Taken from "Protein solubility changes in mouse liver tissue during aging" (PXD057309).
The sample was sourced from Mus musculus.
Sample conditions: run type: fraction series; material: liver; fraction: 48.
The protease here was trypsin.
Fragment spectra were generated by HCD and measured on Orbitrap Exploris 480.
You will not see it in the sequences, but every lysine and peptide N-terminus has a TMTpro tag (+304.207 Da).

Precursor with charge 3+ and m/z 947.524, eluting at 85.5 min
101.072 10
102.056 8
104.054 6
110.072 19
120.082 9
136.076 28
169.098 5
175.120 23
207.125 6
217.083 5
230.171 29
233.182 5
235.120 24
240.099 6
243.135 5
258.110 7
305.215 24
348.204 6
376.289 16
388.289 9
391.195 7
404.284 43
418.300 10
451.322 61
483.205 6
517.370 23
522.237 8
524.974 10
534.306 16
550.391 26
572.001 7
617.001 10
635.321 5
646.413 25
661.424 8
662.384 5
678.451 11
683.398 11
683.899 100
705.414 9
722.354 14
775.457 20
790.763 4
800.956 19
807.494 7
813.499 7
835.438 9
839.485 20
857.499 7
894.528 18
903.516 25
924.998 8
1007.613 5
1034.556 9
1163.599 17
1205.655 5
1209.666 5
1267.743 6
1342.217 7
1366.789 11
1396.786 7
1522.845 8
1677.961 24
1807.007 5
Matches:
* VIEEQMEPALEKLSIMSER | almost certain, 99%
Modifications: only the fixed ones | Elemental formula: C111[13C]14H212N26[15N]4O39S2 | Monoisotopic mass: 2839.5320 Da | Explained intensity: 38% | Measured neutral mass: 2839.550 Da | Order not shown by the fragments: P8-L10, S17-E18
Explained peaks:
Q immonium: 101.072
E immonium: 102.056
M immonium: 104.054
y1: 175.120
tag ion: 305.215
a1: 376.289
y3: 391.195
b1: 404.284
b2: 517.370
y4: 522.237
y5: 635.321
b3: 646.413
y6: 722.354
b4: 775.457
y7: 835.438
y12^2: 839.485
b5: 903.516
b6: 1034.556
b7: 1163.599
y8: 1267.743
y9: 1396.786
y12: 1677.961
y13: 1807.007